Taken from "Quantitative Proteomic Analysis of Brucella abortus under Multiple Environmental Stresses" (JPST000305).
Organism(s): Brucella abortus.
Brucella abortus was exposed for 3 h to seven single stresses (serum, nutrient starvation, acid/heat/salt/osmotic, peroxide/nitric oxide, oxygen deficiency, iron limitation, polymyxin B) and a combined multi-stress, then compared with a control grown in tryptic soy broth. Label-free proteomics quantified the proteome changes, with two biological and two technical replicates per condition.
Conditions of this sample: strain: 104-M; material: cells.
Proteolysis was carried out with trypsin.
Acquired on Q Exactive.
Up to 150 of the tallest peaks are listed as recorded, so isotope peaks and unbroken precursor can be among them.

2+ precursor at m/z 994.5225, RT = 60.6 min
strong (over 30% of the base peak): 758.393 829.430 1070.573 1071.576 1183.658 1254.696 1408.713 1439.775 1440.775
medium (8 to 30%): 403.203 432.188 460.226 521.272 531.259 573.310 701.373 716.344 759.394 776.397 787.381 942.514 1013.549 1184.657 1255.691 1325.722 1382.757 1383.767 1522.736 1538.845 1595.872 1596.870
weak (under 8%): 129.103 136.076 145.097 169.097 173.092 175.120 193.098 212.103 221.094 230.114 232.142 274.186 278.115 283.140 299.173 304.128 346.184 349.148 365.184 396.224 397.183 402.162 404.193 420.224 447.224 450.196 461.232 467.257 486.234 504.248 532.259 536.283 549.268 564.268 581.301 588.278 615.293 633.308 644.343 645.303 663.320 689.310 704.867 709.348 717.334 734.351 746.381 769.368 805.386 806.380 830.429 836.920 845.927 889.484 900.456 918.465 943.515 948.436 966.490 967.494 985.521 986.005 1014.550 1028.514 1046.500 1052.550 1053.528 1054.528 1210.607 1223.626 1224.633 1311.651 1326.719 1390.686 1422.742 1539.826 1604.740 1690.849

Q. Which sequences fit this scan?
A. TAGYGVGGAALGALAGGAIGGNGR
Confidence in the match: high
Also possible: none close

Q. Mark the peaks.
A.
mz,ion
136.08,immonium Y
145.10,a2
173.09,b2
175.12,y1
193.10,int. GY-CO
212.10,b3-H2O
221.09,int. GY
230.11,b3
232.14,y2
278.12,int. GYG
299.17,int. LAGG
346.18,y3
403.20,y4
432.19,b5-H2O
450.20,b5
460.23,y5
461.23,y5 M+1
521.27,a6
531.26,b6-H2O
532.26,b6-H2O M+1
549.27,b6
573.31,y6
588.28,b7-H2O
644.34,y7
645.30,b8-H2O
663.32,b8
701.37,y8
716.34,b9-H2O
734.35,b9
758.39,y9
759.39,y9 M+1
787.38,b10-H2O
805.39,b10
829.43,y10
830.43,y10 M+1
900.46,b11-H2O
918.47,b11
942.51,y11
943.52,y11 M+1
985.52,prec-H2O++
986.01,prec-NH3++
1013.55,y12
1014.55,y12 M+1
1028.51,b13-H2O
1070.57,y13
1071.58,y13 M+1
1183.66,y14
1184.66,y14 M+1
1254.70,y15
1255.69,y15 M+1
1325.72,y16
1326.72,y16 M+1
1382.76,y17
1383.77,y17 M+1
1422.74,y18-NH3
1439.78,y18
1440.78,y18 M+1
1538.85,y19
1595.87,y20
1596.87,y20 M+1